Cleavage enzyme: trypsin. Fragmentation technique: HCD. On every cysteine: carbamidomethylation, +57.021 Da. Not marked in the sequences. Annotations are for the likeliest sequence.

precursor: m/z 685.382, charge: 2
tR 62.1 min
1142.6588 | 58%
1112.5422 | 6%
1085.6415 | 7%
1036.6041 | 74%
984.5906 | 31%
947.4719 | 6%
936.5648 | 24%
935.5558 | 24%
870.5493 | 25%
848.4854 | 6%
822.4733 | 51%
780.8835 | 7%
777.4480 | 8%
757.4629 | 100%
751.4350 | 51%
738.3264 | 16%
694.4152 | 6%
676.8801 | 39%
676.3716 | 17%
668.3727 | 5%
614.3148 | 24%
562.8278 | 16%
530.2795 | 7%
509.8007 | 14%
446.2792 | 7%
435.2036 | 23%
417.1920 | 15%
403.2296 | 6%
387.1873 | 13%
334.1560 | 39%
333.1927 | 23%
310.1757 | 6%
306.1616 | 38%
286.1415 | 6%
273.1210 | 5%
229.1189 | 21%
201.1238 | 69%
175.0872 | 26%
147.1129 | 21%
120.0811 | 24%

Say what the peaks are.
  1036.6041 y10
  751.4350 y7
  822.4733 y8
  334.1560 b2
  306.1616 a2
  936.5648 y9 iso1
  935.5558 y9
  120.0811 imm. F
  435.2036 b3
  147.1129 y1
  676.3716 precursor-H2O++
  417.1920 b3-H2O
  509.8007 y10-H2O++
  530.2795 b4-H2O
  310.1757 y2
  403.2296 y8-NH3++
  694.4152 y6

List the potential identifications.
FWTLAGSALLYK
How sure: high, 99%

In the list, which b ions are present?
b2 and b3.

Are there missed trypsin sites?
Zero missed sites.

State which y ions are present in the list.
y1, y2, y6, y7, y8, y9 and y10.

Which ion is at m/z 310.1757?
mz=310.1757; ion=y2; description=the last 2 residues (YK), charge 1+